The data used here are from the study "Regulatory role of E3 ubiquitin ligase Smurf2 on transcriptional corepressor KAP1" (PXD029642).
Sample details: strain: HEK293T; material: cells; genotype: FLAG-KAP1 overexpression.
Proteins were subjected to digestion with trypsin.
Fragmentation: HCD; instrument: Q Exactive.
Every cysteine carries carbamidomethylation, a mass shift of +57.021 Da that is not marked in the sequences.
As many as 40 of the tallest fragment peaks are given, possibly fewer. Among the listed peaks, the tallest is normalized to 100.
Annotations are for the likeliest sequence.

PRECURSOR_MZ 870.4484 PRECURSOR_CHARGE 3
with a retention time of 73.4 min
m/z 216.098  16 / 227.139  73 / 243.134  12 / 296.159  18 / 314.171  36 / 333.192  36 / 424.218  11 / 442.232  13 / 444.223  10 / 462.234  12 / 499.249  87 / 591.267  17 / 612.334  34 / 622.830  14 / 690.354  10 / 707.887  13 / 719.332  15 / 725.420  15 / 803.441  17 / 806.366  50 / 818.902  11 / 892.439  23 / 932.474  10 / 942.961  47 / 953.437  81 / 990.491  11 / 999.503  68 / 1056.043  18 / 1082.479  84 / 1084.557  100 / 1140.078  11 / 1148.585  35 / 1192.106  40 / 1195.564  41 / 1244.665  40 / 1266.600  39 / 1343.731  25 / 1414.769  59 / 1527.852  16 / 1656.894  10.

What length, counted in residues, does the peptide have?
It contains 22 residues.

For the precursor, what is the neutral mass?
2608.323 Da, where the mass equals 3 times (m/z − 1.00728).

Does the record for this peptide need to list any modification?
Yes. Modification entry: acetylation on the N-terminus.

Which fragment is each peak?
mz,ion
216.098,int. SQ
227.139,b2+
243.134,int. IE
296.159,b3-H2O+
314.171,b3+
333.192,y2+
424.218,b4-H2O+
442.232,b4+
444.223,y3-H2O+
462.234,y3+
499.249,b5+
612.334,b6+
622.830,b11++
707.887,b13++
719.332,y5+
725.420,b7+
806.366,y6+
818.902,y13++
892.439,y14++
942.961,y15++
953.437,y7+
990.491,y16-H2O++
999.503,y16++
1056.043,y17++
1082.479,y8+
1084.557,y18++
1140.078,y19-NH3++
1148.585,y19++
1192.106,y20++
1195.564,y9+
1244.665,b11+
1266.600,y10+
1343.731,b12+
1414.769,b13+
1527.852,b14+
1656.894,b15+

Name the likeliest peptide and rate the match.
(ac)-ALSQGLLTFRDVAIEFSQEEWK (prob. 0.99)

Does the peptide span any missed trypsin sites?
1 missed, following R10.